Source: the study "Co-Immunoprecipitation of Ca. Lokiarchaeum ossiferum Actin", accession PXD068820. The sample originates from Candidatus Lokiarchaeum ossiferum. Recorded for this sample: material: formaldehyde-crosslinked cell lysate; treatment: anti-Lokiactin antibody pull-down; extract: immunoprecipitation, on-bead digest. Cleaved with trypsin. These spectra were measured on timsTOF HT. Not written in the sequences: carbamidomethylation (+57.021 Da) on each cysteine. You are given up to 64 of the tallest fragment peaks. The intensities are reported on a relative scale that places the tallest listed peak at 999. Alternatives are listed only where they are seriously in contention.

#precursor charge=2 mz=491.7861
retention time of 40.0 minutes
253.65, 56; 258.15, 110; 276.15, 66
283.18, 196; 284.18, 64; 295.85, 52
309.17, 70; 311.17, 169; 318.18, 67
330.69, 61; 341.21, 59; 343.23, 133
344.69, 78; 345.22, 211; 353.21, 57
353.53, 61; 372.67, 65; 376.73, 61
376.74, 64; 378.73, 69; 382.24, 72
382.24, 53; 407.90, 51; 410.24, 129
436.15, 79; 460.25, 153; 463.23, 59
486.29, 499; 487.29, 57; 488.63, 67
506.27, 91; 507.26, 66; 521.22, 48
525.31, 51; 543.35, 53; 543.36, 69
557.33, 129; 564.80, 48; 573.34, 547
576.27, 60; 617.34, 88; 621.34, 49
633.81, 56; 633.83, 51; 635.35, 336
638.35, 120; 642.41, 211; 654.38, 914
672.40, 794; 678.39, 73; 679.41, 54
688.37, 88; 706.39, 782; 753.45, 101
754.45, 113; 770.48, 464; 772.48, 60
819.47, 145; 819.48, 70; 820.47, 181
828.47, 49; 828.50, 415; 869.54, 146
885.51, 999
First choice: PGGVVLDLGR
Posterior probability: 99%
Modifications: none; Formula: C43H75N13O13; Intensity explained: 47%; Backbone bonds with an ion: 6 of 9; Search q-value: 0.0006; Organism: Candidatus Lokiarchaeum
Assignments: 283.18 a4, 311.17 b4, 345.22 y3, 382.24 a5, 410.24 b5, 460.25 y4, 573.34 y5, 638.35 b7, 654.38 y6-H2O, 672.40 y6, 753.45 y7-H2O, 754.45 y7-NH3, 828.50 y8, 885.51 y9